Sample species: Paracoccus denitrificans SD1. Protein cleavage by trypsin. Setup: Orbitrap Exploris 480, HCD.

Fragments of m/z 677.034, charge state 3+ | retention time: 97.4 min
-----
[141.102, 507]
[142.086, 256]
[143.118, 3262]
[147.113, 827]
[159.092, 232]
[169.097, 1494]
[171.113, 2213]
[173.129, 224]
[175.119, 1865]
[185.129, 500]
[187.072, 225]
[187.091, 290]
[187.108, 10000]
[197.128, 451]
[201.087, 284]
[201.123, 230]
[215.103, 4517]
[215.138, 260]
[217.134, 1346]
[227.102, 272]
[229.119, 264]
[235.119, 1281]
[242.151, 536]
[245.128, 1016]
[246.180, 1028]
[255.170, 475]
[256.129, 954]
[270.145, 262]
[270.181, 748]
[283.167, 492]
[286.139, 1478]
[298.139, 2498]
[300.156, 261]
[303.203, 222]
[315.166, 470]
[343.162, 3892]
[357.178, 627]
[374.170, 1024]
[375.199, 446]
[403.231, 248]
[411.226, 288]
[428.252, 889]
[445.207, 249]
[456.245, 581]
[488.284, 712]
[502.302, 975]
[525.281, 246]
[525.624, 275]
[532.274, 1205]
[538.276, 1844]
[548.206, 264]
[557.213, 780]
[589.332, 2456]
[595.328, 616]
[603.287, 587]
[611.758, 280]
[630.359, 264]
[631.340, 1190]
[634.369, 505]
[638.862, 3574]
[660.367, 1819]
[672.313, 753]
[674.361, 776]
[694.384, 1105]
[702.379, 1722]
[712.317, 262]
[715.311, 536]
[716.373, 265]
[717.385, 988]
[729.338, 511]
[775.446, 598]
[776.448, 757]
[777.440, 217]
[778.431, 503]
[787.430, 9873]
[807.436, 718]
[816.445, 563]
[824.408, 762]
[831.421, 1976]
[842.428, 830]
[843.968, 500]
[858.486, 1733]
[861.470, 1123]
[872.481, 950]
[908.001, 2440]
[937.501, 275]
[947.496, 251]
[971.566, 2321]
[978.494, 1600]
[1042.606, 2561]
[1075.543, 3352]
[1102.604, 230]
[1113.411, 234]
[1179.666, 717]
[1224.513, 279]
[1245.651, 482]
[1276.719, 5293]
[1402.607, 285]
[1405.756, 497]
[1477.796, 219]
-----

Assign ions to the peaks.
175.119 = y(1) +R, 375.199 = y(3) +AE, 488.284 = y(4) +L, 674.361 = y(5) +W, 858.486 = y(7) +AL, 971.566 = y(8) +L, 1042.606 = y(9) +A, 1179.666 = y(10) +H, 1276.719 = y(11) +P, 638.862 = y(11) 2+, 1405.756 = y(12) +E, 787.430 = y(14) 2+ +PA, 843.968 = y(15) 2+ +L, 872.481 = y(16) 2+ +G, 908.001 = y(17) 2+ +A, 215.103 = b(2) +DV, 286.139 = b(3) +A, 343.162 = b(4) +G, 456.245 = b(5) +L, 694.384 = y(12)-H2O 2+, 778.431 = y(14)-H2O 2+, 187.108 = a(2), 315.166 = a(4), 428.252 = a(5), 141.102 = internal-PA-CO, 143.118 = internal-VA-CO, 169.097 = internal-PA, 171.113 = internal-VA, 201.087 = internal-AE, 227.102 = internal-EP, 235.119 = internal-PH, 242.151 = internal-AGL, 298.139 = internal-PAE, 411.226 = internal-LPAE, 603.287 = internal-PAEPHA, 159.092 = W immonium

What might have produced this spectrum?
DVAGLPAEPHALALWLAER [high]
Probable co-eluting peptide: LADTAAELGLPFEAVELDR/3 at m/z 677.35, with 185.129 = b(2), 300.156 = b(3), 403.231 = y(3), 532.274 = y(4), 631.340 = y(5), 702.379 = y(6), 831.421 = y(7), 842.428 = b(9), 978.494 = y(8), 1075.543 = y(9), 1245.651 = y(11)